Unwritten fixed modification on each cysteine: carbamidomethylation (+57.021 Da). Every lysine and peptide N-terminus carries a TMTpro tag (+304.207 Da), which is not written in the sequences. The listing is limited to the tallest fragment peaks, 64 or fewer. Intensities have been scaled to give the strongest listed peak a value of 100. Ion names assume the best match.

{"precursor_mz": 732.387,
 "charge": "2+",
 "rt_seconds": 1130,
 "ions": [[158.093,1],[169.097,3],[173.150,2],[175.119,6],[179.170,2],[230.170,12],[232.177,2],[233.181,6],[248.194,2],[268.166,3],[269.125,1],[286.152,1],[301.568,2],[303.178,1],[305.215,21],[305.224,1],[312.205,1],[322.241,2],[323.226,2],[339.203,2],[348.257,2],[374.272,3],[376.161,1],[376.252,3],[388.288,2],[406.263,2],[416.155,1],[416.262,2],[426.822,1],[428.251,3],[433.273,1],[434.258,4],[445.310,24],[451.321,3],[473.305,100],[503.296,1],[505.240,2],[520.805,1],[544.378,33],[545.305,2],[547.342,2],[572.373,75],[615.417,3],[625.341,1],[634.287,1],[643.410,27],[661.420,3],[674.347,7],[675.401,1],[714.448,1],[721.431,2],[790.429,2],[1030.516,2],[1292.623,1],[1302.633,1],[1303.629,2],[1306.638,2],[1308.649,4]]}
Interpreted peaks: 175.119 (y1 +R), 303.178 (y2 +Q), 416.262 (y3 +L), 545.305 (y4 +E), 674.347 (y5 +E), 1030.516 (y8 +IQD), 434.258 (b1 +E), 547.342 (b2 +I), 675.401 (b3 +Q), 790.429 (b4 +D), 158.093 (y1-NH3), 286.152 (y2-NH3), 406.263 (a1), 305.215 (intact tag)
Peptide: EIQDEELQR (highly likely, 90%)
PTMs: only the fixed ones; Formula: C55[13C]7H103N15[15N]2O23; Monoisotopic mass: 1462.7588 Da; Backbone bonds with an ion: 8 of 8; Observed mass: 1462.759 Da

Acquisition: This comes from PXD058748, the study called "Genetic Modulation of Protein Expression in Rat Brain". Origin (species): Rattus norvegicus. Conditions of this sample: material: whole brain. Proteins were digested with trypsin. Instrument = Orbitrap Fusion; fragmentation = HCD.